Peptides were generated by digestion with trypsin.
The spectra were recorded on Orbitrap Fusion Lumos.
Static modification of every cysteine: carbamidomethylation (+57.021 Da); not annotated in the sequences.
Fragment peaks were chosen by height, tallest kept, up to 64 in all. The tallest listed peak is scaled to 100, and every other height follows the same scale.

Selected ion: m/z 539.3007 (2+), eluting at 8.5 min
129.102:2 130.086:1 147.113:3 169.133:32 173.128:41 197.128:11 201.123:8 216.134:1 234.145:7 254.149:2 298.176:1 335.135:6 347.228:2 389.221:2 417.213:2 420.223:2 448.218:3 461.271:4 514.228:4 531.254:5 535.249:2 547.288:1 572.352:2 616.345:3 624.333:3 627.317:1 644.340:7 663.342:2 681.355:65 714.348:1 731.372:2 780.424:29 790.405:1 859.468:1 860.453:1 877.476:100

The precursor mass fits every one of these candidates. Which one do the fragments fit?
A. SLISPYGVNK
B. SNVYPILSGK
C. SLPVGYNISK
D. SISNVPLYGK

Candidate C. In terms of matched b and y ions, the counts are 3 for A, 1 for B, 11 for C and 3 for D.

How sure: 0.99
Ion assignments: 129.102 -> y1-H2O, 130.086 -> y1-NH3, 147.113 -> y1, 169.133 -> internal PV-CO, 173.128 -> a2, 197.128 -> internal PV, 201.123 -> b2, 216.134 -> y2-H2O, 234.145 -> y2, 254.149 -> internal PVG, 298.176 -> b3, 335.135 -> internal GYN, 347.228 -> y3, 417.213 -> internal PVGY, 448.218 -> internal GYNI, 461.271 -> y4, 531.254 -> internal PVGYN, 624.333 -> y5, 644.340 -> internal PVGYNI, 663.342 -> y6-H2O, 681.355 -> y6, 714.348 -> b7-NH3, 731.372 -> b7, 780.424 -> y7, 859.468 -> y8-H2O, 860.453 -> y8-NH3, 877.476 -> y8